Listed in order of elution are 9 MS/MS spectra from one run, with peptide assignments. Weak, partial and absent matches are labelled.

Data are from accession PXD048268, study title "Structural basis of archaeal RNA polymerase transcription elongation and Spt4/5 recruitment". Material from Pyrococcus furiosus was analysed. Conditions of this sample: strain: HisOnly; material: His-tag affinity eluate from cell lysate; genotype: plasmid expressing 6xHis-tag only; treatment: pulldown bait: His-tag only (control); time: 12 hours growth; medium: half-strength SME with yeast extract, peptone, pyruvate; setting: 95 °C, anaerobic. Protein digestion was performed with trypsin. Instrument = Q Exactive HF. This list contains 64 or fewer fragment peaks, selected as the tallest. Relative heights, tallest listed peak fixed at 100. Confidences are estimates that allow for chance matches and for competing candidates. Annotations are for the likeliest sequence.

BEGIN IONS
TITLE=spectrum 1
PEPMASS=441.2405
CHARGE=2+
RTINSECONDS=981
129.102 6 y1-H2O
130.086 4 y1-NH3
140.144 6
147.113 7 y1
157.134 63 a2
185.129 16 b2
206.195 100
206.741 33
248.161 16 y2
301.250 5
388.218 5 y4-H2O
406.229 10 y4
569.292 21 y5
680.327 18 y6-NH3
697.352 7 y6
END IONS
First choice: ALQYGTTK
How sure: 99%
Molecular formula: C39H64N10O13 | Cleavages seen: 5 of 7 | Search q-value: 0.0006 | Protein's organism: Pyrococcus furiosus

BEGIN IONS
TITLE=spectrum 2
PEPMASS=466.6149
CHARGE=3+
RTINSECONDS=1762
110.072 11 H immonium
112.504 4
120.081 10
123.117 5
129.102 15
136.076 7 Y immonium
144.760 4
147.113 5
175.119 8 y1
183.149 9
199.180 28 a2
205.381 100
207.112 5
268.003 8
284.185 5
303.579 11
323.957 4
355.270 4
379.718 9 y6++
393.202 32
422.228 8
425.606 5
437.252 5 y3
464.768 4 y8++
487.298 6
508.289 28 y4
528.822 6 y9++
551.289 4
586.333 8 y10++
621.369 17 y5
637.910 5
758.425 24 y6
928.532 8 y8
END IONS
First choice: LIDKGIHLAYVR
How sure: 99%
Molecular formula: C65H108N18O16 | Cleavages seen: 8 of 11 | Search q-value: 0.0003

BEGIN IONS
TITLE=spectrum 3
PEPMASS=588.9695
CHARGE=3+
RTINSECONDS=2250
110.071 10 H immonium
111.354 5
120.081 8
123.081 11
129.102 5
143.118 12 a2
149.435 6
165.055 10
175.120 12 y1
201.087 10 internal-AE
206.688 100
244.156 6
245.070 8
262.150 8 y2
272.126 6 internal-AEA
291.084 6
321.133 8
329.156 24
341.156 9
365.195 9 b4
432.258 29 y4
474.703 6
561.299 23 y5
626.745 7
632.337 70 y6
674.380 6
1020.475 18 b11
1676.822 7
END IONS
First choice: GIGHPDSIADGIAEAVSR
How sure: 90%
Molecular formula: C74H121N23O27 | Cleavages seen: 7 of 17 | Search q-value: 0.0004 | Protein's organism: Pyrococcus furiosus

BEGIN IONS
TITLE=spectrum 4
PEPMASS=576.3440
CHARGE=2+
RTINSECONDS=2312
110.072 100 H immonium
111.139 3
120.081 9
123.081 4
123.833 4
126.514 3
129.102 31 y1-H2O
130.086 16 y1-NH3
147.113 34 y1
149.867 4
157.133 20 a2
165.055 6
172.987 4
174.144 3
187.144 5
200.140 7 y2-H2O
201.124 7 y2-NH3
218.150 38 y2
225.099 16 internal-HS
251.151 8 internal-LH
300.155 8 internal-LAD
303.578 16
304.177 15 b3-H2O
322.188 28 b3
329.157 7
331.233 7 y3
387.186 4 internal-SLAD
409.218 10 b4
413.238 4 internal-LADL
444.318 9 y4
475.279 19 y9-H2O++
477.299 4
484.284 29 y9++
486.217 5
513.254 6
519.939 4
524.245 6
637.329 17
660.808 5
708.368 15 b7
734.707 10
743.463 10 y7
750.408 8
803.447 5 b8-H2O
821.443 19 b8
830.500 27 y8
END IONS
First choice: ALHSLADLLAK
How sure: 99%
Molecular formula: C52H90N14O15 | Cleavages seen: 7 of 10 | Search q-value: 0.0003 | Protein's organism: Pyrococcus furiosus

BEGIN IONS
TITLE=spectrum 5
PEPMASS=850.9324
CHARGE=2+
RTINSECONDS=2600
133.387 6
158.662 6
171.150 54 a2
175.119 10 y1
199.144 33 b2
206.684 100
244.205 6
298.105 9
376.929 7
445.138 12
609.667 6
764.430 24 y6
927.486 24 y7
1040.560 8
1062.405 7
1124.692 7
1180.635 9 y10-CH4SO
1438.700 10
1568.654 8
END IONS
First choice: VVEEGM(+15.99)LYTVEFLR
How sure: 90%
Molecular formula: C77H121N17O24S | Cleavages seen: 4 of 13 | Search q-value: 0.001 | Protein's organism: Pyrococcus furiosus

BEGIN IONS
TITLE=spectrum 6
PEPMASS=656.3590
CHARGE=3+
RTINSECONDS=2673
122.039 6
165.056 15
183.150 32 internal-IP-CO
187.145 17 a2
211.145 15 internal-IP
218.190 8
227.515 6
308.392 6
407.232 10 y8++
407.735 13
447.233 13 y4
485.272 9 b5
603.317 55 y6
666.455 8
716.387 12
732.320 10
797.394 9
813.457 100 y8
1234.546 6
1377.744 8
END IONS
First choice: TLAQAAEELNIPLGVGSQR
How sure: 60%

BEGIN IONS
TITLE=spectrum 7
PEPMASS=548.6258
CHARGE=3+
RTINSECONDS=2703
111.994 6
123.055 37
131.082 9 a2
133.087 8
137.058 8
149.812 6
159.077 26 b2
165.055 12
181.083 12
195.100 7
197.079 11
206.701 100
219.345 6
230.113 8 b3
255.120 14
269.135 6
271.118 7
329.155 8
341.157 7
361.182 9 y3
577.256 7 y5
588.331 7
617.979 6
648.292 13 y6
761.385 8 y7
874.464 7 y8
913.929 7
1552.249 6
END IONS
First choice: SAAAGADLLIIATDADR
How sure: 90%
Molecular formula: C69H118N20O26 | Cleavages seen: 7 of 16 | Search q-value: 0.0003 | Protein's organism: Pyrococcus furiosus

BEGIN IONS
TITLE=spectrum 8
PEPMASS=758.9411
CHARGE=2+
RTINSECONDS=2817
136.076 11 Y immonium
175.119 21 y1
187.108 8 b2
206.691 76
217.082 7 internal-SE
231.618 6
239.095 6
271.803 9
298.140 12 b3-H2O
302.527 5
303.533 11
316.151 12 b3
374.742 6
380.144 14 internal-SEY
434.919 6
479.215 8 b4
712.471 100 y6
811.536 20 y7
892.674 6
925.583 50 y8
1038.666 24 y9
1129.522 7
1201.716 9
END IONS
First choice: VSEYLNVPLTIIR
How sure: 99%
Molecular formula: C70H117N17O20 | Cleavages seen: 7 of 12 | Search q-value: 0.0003 | Protein's organism: Pyrococcus furiosus

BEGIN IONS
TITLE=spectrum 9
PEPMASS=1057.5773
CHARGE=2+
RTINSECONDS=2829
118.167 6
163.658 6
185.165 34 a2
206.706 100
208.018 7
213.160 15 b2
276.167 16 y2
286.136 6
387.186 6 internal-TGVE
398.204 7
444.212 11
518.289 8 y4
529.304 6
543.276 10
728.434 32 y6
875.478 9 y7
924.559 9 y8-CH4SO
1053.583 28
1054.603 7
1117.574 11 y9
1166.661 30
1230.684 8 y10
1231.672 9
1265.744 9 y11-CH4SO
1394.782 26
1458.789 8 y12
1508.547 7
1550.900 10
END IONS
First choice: VIEGTGVEVIEIM(+15.99)PILETR
How sure: 90%
Molecular formula: C93H160N22O31S | Cleavages seen: 8 of 18 | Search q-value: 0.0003